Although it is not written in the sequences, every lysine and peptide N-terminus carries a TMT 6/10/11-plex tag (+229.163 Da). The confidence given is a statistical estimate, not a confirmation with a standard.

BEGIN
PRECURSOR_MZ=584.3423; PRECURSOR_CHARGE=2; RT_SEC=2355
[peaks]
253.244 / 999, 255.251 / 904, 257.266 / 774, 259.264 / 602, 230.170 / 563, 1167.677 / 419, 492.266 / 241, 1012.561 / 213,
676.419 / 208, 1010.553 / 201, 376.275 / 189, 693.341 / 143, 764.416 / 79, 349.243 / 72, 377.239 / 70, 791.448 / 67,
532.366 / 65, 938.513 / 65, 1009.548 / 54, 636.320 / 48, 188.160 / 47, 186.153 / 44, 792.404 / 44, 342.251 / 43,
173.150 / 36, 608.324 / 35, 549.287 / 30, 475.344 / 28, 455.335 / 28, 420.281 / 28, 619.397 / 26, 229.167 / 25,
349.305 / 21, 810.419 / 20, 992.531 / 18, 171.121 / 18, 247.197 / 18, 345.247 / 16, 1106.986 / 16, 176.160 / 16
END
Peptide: FDGSGVK - high
Precursor mass error: -0.1 ppm; Cleavages seen: 6 of 6; Precursor neutral mass: 1166.670 Da; Residues whose order the peaks leave open: none
Fragment assignments:
230.17 intact tag
1167.68 precursor
492.27 b_2
676.42 y_5
376.28 y_1
693.34 b_5
764.42 a_6
349.24 a_1
377.24 b_1
791.45 y_6
532.37 y_3
636.32 b_4
792.40 b_6
608.32 a_4
549.29 b_3
475.34 y_2
619.40 y_4

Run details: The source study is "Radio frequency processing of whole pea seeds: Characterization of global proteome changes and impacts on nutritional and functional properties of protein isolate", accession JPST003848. Taxonomy: Lathyrus oleraceus subsp. oleraceus. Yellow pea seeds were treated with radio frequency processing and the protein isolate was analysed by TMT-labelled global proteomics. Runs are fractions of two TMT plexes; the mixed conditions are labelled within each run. Conditions of this sample: material: seed protein isolate. The digesting enzyme was trypsin. The peptides were measured on Q Exactive.